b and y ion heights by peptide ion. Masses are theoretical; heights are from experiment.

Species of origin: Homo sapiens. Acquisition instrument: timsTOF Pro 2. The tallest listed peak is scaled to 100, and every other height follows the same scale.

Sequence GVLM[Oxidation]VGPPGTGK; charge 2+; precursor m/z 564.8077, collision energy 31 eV
459.256 : 45 "y5+";
556.309 : 100 "y6+";
573.307 : 86 "b6+";
613.330 : 51 "y7+";
767.412 : 35 "b8+";
859.434 : 26 "y9+";
925.481 : 37 "b10+";
972.518 : 39 "y10+"

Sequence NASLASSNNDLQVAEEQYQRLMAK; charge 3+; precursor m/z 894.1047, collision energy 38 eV
273.119 : 55 "b3+";
455.252 : 53 "y7++";
457.241 : 74 "b5+";
462.274 : 38 "y4+";
519.282 : 95 "y8++";
544.273 : 77 "b6+";
618.376 : 22 "y5+";
631.305 : 38 "b7+";
683.843 : 43 "y11++";
746.434 : 59 "y6+";
853.948 : 44 "y14++";
911.462 : 49 "y15++";
968.483 : 43 "y16++";
1025.505 : 44 "y17++";
1069.021 : 56 "y18++";
1112.537 : 90 "y19++";
1148.055 : 100 "y20++";
1204.597 : 74 "y21++";
1248.113 : 31 "y22++";
1267.601 : 64 "b23++";
1366.678 : 20 "y11+";
1385.666 : 29 "b14+"

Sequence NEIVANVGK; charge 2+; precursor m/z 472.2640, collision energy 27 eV
204.134 : 22 "y2+";
244.093 : 32 "b2+";
303.203 : 35 "y3+";
357.177 : 43 "b3+";
417.246 : 19 "y4+";
488.283 : 38 "y5+";
527.282 : 30 "b5+";
587.351 : 100 "y6+";
641.325 : 8 "b6+";
700.435 : 65 "y7+";
740.394 : 28 "b7+";
829.478 : 34 "y8+"

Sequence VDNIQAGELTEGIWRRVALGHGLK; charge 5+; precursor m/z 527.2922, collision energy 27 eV
215.103 : 23 "b2+";
260.197 : 32 "y2+";
317.218 : 25 "y3+";
329.146 : 100 "b3+";
442.230 : 44 "b4+";
454.277 : 21 "y4+";
511.299 : 3 "y5+";
570.288 : 23 "b5+";
624.383 : 19 "y6+";
641.325 : 27 "b6+";
695.420 : 37 "y7+";
698.347 : 32 "b7+";
731.941 : 25 "y13++";
794.488 : 30 "y8+";
796.463 : 29 "y14++";
846.986 : 14 "y15++";
903.529 : 22 "y16++";
996.560 : 21 "y18++";
1032.079 : 20 "y19++"

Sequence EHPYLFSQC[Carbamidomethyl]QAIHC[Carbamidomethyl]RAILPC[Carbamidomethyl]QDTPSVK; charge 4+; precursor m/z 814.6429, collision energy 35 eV
267.109 : 100 "b2+";
364.162 : 32 "b3+";
430.266 : 30 "y4+";
516.245 : 61 "y9++";
531.314 : 44 "y5+";
572.787 : 39 "y10++";
645.782 : 57 "b10++";
646.341 : 35 "y6+";
681.301 : 37 "b11++";
742.898 : 50 "y13++";
774.399 : 46 "y7+";
787.377 : 19 "b6+";
822.913 : 49 "y14++";
874.409 : 31 "b7+";
891.443 : 32 "y15++";
934.430 : 21 "y8+";
947.985 : 25 "y16++";
983.503 : 31 "y17++";
999.957 : 18 "b16++";
1002.468 : 14 "b8+";
1031.483 : 27 "y9+";
1056.499 : 32 "b17++";
1191.577 : 23 "y20++";
1235.093 : 35 "y21++";
1361.594 : 20 "b11+";
1365.170 : 16 "y23++"

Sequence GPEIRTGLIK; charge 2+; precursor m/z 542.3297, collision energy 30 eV
260.197 : 59 "y2+";
284.124 : 74 "b3+";
373.281 : 46 "y3+";
531.350 : 39 "y5+";
553.309 : 34 "b5+";
654.357 : 48 "b6+";
687.451 : 43 "y6+";
711.378 : 47 "b7+";
800.535 : 41 "y7+";
824.462 : 100 "b8+";
929.578 : 32 "y8+";
937.547 : 82 "b9+"